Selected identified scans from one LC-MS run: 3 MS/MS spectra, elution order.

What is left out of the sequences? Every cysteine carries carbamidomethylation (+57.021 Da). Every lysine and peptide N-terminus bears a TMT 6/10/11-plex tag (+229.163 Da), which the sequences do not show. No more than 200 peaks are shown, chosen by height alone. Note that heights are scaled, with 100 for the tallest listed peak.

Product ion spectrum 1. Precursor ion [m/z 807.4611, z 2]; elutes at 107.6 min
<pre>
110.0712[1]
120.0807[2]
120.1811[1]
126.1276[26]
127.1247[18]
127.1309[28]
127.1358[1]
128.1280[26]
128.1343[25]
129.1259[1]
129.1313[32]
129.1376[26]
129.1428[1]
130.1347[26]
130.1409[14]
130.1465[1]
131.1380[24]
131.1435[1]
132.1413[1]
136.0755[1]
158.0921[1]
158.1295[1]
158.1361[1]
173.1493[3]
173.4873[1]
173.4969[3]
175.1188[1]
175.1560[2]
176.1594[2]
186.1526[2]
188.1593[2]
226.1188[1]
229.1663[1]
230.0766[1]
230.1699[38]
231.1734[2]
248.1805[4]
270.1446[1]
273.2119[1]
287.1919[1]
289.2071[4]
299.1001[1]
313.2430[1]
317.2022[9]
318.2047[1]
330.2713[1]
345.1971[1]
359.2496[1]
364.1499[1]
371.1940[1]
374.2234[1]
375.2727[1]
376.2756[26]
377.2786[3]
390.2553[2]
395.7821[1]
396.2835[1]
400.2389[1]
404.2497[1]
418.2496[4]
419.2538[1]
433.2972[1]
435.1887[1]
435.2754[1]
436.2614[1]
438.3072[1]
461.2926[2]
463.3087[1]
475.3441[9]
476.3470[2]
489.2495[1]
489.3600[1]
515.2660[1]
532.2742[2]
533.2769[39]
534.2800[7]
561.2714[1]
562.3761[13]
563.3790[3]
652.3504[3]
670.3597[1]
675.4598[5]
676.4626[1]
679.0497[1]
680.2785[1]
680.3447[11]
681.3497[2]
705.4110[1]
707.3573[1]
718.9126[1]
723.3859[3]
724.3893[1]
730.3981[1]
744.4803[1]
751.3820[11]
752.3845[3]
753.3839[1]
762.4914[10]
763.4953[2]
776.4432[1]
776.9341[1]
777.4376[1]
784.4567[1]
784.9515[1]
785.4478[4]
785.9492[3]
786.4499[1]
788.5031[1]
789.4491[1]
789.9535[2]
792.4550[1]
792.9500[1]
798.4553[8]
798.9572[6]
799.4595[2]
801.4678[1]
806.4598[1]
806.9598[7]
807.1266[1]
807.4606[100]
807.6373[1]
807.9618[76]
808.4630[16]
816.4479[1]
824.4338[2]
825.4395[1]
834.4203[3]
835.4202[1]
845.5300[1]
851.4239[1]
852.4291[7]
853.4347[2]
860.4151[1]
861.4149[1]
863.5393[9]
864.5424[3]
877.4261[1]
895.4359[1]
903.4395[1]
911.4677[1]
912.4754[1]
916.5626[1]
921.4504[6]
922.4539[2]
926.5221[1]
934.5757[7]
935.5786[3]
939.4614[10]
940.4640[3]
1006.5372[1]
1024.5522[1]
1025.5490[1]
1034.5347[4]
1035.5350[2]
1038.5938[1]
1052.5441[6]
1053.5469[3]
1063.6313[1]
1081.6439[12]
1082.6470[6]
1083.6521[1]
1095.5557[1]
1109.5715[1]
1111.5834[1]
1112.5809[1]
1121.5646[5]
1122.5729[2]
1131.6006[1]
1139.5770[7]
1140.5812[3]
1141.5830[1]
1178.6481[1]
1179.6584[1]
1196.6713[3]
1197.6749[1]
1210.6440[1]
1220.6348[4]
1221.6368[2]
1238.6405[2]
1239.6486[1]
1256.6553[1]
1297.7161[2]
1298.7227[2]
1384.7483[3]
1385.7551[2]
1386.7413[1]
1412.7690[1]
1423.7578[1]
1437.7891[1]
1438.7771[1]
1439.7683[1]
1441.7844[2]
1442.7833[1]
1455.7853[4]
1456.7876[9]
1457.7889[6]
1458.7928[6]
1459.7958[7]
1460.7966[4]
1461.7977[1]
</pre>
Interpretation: STDFATSLSVK
Estimated confidence: 0.99
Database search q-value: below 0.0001
Stretches of unproven order: none
Annotation: y1 +K 376.2756, y2 +V 475.3441, y3 +S 562.3761, y4 +L 675.4598, y5 +S 762.4914, y6 +T 863.5393, y7 +A 934.5757, y8 +F 1081.6439, y9 +D 1196.6713, y10 +T 1297.7161, b1 +S 317.2022, b2 +T 418.2496, b3 +D 533.2769, b4 +F 680.3447, b5 +A 751.3820, b6 +T 852.4291, b7 +S 939.4614, b8 +L 1052.5441, b9 +S 1139.5770, b10 +V 1238.6405, y1-17 359.2496, y5-18 744.4803, y6-18 845.5300, y7-18 916.5626, y8-18 1063.6313, b2-18 400.2389, b3-18 515.2660, b6-18 834.4203, b7-18 921.4504, b8-18 1034.5347, b9-18 1121.5646, b10-18 1220.6348, a1 289.2071, a2 390.2553, a4 652.3504, a5 723.3859, a6 824.4338, a7 911.4677, a8 1024.5522, a9 1111.5834, a10 1210.6440, prec-18^2 798.4553, prec^2 807.4606, int. TDF 364.1499, int. TDFA 435.1887, imm F 120.0807, intact tag 230.1699, reporter 126.1276, reporter 127.1247, reporter 127.1309, reporter 127.1358, reporter 128.1280, reporter 128.1343, reporter 129.1259, reporter 129.1313, reporter 129.1376, reporter 129.1428, reporter 130.1347, reporter 130.1409, reporter 130.1465, reporter 131.1380, reporter 131.1435, reporter iso1 132.1413, intact tag iso1 231.1734, b1 iso1 318.2047, y1 iso1 377.2786, b2 iso1 419.2538, y2 iso1 476.3470, b3 iso1 534.2800, y3 iso1 563.3790, y4 iso1 676.4626, b4 iso1 681.3497, a5 iso1 724.3893, b5 iso1 752.3845, b5 iso2 753.3839, y5 iso1 763.4953, prec-18^2 iso1 798.9572, prec-18^2 iso2 799.4595, prec^2 iso1 807.9618, prec^2 iso2 808.4630, a6 iso1 825.4395, b6-18 iso1 835.4202, b6 iso1 853.4347, y6 iso1 864.5424, a7 iso1 912.4754, b7-18 iso1 922.4539, y7 iso1 935.5786, b7 iso1 940.4640, a8 iso1 1025.5490, b8-18 iso1 1035.5350, b8 iso1 1053.5469, y8 iso1 1082.6470, y8 iso2 1083.6521, a9 iso1 1112.5809, b9-18 iso1 1122.5729, b9 iso1 1140.5812, b9 iso2 1141.5830, y9 iso1 1197.6749, b10-18 iso1 1221.6368, b10 iso1 1239.6486, y10 iso1 1298.7227

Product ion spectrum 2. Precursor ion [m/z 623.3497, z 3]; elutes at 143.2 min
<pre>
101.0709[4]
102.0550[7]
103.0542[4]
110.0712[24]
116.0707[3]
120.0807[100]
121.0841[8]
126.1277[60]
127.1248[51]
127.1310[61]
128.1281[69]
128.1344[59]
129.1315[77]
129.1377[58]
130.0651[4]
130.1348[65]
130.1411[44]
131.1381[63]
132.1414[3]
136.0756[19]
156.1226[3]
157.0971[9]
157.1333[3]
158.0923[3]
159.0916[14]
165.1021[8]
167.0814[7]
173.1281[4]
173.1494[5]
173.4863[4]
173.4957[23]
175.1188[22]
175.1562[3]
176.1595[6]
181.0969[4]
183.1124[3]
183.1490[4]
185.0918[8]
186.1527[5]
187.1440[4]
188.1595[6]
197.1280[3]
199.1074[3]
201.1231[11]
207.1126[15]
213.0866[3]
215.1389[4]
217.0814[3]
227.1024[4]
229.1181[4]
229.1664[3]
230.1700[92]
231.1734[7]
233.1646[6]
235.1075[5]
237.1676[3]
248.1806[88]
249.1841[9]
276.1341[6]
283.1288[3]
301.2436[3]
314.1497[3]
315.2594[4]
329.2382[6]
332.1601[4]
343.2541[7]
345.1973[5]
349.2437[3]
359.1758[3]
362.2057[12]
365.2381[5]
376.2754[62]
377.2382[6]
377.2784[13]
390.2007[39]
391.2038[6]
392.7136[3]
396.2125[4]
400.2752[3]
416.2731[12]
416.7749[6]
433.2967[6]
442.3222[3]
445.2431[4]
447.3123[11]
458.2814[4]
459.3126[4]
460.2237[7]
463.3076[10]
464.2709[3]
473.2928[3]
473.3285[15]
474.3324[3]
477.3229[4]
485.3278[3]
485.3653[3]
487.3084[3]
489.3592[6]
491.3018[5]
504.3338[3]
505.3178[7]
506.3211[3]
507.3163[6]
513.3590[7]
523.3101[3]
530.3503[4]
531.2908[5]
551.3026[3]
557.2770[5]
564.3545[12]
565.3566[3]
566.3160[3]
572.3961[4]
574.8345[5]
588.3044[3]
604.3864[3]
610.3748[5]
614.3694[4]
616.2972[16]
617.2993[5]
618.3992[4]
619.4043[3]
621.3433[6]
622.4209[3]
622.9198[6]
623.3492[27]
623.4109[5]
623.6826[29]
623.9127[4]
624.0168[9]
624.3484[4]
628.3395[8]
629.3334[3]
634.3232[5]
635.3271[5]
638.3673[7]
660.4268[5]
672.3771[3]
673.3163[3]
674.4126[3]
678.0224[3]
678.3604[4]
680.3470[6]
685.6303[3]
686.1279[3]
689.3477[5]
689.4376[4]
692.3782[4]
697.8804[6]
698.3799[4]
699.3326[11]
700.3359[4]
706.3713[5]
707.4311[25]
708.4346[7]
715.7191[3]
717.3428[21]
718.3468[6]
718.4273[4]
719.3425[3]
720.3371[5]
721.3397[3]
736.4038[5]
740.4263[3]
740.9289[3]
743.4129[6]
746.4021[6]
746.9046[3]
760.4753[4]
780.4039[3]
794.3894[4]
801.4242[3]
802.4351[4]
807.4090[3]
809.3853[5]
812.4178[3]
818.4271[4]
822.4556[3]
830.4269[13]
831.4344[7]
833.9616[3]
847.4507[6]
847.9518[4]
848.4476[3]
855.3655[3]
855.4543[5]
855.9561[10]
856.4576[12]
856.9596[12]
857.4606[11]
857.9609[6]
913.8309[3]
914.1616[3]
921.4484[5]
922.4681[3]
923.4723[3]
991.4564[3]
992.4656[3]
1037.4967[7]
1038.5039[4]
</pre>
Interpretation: FSSEELDKLWR
Estimated confidence: 0.98
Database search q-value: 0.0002
Stretches of unproven order: L9-W10
Annotation: y1 +R 175.1188, y4^2 +KLW 416.2731, y10^2 746.4021, b1 +F 377.2382, b2 +S 464.2709, b3 +S 551.3026, b4 +E 680.3470, b5 +E 809.3853, b6 +L 922.4681, b7 +D 1037.4967, b8^2 +K 697.8804, y1-17 158.0923, a1 349.2437, a3 523.3101, prec^3 623.3492, imm E 102.0550, imm F 120.0807, imm W 159.0916, intact tag 230.1700, reporter 126.1277, reporter 127.1248, reporter 127.1310, reporter 128.1281, reporter 128.1344, reporter 129.1315, reporter 129.1377, reporter 130.1348, reporter 130.1411, reporter 131.1381, imm F iso1 121.0841, reporter iso1 132.1414, intact tag iso1 231.1734, y4^2 iso1 416.7749, prec^3 iso1 623.6826, prec^3 iso2 624.0168, prec^3 iso3 624.3484, b8^2 iso1 698.3799, y10^2 iso1 746.9046, b6 iso1 923.4723, b7 iso1 1038.5039

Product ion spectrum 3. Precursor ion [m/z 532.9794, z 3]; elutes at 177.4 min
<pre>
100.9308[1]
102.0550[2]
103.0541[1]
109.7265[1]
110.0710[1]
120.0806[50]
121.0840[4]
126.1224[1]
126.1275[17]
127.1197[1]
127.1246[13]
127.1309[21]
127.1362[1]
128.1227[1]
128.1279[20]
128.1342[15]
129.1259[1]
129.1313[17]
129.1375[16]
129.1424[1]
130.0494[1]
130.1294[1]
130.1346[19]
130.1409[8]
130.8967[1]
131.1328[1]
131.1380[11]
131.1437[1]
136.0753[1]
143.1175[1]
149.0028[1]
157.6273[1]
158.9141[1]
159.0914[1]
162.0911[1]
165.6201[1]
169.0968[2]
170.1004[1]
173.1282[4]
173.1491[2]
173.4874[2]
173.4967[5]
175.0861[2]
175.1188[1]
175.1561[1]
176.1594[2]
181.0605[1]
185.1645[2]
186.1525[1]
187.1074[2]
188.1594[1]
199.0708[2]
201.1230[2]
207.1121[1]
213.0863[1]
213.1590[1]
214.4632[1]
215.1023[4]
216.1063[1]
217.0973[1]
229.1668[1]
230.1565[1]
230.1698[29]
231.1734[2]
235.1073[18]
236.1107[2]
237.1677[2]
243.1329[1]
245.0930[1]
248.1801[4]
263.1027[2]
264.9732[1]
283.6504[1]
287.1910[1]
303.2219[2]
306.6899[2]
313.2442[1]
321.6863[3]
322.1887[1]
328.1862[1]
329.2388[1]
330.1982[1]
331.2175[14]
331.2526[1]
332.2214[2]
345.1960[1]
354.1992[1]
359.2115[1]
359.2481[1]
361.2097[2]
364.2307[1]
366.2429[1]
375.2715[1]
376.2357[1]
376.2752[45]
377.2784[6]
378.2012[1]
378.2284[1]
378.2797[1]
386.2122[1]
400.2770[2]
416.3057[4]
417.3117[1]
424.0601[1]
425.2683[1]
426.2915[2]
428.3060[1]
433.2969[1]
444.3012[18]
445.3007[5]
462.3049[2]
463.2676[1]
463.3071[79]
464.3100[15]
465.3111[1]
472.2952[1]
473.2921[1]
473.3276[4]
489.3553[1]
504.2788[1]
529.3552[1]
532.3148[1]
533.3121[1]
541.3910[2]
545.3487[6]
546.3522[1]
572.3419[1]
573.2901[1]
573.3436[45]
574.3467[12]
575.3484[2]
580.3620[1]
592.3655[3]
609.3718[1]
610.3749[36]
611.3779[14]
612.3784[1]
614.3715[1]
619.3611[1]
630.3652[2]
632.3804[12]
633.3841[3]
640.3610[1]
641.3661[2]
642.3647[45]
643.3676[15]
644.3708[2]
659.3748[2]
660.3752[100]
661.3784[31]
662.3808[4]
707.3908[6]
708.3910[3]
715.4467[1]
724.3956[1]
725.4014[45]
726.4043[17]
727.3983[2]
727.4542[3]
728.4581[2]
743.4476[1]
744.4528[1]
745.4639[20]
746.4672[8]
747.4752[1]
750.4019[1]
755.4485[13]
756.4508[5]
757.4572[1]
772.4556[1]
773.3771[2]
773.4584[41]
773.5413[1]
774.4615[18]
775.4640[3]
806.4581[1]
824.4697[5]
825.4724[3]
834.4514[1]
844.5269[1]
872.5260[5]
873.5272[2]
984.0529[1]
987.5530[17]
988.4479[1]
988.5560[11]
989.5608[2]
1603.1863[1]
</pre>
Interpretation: TLESLVDFSK
Estimated confidence: 0.99
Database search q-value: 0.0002
Stretches of unproven order: none
Annotation: y1 +K 376.2752, y2 +S 463.3071, y3 +F 610.3749, y4 +D 725.4014, y5 +V 824.4697, b1 +T 331.2175, b2 +L 444.3012, b3 +E 573.3436, b4 +S 660.3752, b5 +L 773.4584, b6 +V 872.5260, b7 +D 987.5530, y1-17 359.2481, y3-18 592.3655, y4-18 707.3908, y4-18^2 354.1992, y5-18 806.4581, y7-17^2 504.2788, b2-18 426.2915, b4-18 642.3647, b5-18 755.4485, a1 303.2219, a2 416.3057, a3 545.3487, a4 632.3804, a5 745.4639, a6 844.5269, int. SL-28 173.1282, int. LV-28 185.1645, int. VD-28 187.1074, int. SL 201.1230, int. FS-28 207.1121, int. LV 213.1590, int. VD 215.1023, int. FS-18 217.0973, int. FS 235.1073, int. LE 243.1329, int. DF 263.1027, int. LVD 328.1862, imm E 102.0550, imm F 120.0806, intact tag 230.1698, reporter 126.1224, reporter 126.1275, reporter 127.1197, reporter 127.1246, reporter 127.1309, reporter 127.1362, reporter 128.1227, reporter 128.1279, reporter 128.1342, reporter 129.1259, reporter 129.1313, reporter 129.1375, reporter 129.1424, reporter 130.1294, reporter 130.1346, reporter 130.1409, reporter 131.1328, reporter 131.1380, reporter 131.1437, imm F iso1 121.0840, int. VD iso1 216.1063, intact tag iso1 231.1734, int. FS iso1 236.1107, b1 iso1 332.2214, y1 iso1 377.2784, y1 iso2 378.2797, a2 iso1 417.3117, b2 iso1 445.3007, y2 iso1 464.3100, y2 iso2 465.3111, a3 iso1 546.3522, b3 iso1 574.3467, b3 iso2 575.3484, y3 iso1 611.3779, y3 iso2 612.3784, a4 iso1 633.3841, b4-18 iso1 643.3676, b4-18 iso2 644.3708, b4 iso1 661.3784, b4 iso2 662.3808, y4-18 iso1 708.3910, y4 iso1 726.4043, a5 iso1 746.4672, a5 iso2 747.4752, b5-18 iso1 756.4508, b5-18 iso2 757.4572, b5 iso1 774.4615, b5 iso2 775.4640, y5 iso1 825.4724, b6 iso1 873.5272, b7 iso1 988.5560, b7 iso2 989.5608

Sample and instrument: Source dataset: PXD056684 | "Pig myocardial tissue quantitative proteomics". This sample is of Sus scrofa domesticus origin. Recorded for this sample: strain: Large White; material: myocardial tissue. Proteolytic enzyme: trypsin. Measured on Orbitrap Fusion (HCD).